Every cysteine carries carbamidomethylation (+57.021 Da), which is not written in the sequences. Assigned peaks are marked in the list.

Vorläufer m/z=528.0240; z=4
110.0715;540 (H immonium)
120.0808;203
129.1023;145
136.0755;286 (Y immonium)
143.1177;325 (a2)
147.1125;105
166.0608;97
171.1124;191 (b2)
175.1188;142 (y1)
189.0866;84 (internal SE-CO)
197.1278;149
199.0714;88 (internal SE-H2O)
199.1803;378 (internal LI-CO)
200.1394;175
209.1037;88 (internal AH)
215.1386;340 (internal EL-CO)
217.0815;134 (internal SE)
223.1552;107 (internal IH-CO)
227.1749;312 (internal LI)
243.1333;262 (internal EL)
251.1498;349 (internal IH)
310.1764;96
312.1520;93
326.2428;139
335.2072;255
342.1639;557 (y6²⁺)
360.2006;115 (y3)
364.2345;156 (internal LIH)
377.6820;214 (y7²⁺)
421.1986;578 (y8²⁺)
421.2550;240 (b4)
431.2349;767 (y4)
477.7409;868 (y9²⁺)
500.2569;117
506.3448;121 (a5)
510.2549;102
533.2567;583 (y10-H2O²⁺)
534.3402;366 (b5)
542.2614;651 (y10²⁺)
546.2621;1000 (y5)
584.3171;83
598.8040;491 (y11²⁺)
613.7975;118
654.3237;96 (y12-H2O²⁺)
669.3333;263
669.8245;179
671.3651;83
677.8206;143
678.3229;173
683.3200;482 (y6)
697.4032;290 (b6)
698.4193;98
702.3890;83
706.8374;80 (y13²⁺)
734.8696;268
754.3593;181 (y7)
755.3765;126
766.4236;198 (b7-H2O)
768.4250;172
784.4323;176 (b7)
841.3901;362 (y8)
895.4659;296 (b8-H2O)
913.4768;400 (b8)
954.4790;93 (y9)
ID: GLIHLYSELELSAHN[Deamidated]AANR (confident)
Formula: C92H145N27O30
Share of listed intensity explained: 79%
Protein: Amyloid beta precursor protein binding family B member 1 (APBB1, O00213)
Organism: Homo sapiens

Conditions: Species: Homo sapiens. Digest: trypsin. Fragmentation | HCD.